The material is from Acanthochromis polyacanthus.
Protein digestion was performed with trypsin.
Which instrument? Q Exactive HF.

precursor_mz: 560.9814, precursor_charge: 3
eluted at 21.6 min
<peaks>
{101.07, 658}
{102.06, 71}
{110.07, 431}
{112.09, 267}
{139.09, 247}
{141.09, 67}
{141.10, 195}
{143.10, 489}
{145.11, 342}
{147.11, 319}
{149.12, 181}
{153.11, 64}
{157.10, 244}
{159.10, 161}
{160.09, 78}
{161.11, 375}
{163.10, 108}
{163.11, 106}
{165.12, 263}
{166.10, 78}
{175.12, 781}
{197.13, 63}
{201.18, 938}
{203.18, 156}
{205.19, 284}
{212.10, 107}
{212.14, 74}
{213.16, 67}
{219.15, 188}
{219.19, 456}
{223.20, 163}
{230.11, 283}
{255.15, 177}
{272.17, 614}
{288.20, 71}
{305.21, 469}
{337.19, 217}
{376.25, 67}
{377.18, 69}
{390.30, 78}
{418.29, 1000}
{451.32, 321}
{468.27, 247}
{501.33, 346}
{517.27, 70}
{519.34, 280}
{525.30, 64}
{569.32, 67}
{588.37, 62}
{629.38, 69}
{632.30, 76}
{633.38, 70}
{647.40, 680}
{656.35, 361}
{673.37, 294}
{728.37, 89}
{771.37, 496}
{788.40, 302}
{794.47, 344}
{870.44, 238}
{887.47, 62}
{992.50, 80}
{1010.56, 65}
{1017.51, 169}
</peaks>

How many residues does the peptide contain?
Its length is 12 residues.

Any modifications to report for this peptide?
Yes. What should be reported: an iTRAQ 8-plex tag on the N-terminus.

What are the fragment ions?
101.07 (imm. Q) | 112.09 (imm. R-17) | 175.12 (y1) | 212.10 (internal-TQ-18) | 230.11 (internal-TQ) | 255.15 (y2-17) | 272.17 (y2) | 305.21 (cleaved tag) | 337.19 (y6^2+) | 377.18 (internal-TQF) | 390.30 (a1) | 418.29 (b1) | 468.27 (y4-17) | 501.33 (b2-18) | 519.34 (b2) | 569.32 (y5-17) | 629.38 (b3-18) | 647.40 (b3) | 656.35 (y6-17) | 673.37 (y6) | 771.37 (y7-17) | 788.40 (y7) | 794.47 (b4) | 870.44 (y8-17) | 887.47 (y8) | 1017.51 (y9-17)

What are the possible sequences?
[+304.2054]-LTQFVDSTGRPR (prob. 0.99)

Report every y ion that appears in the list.
y1, y2, y6, y7 and y8.

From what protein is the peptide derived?
calcium/calmodulin-dependent protein kinase (A0A3Q1GVM2), residues 525 to 536 (not unique: other genes encoding it, 2).

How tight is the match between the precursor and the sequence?
With a calculated m/z of 560.9827, the error comes to -2.3 ppm.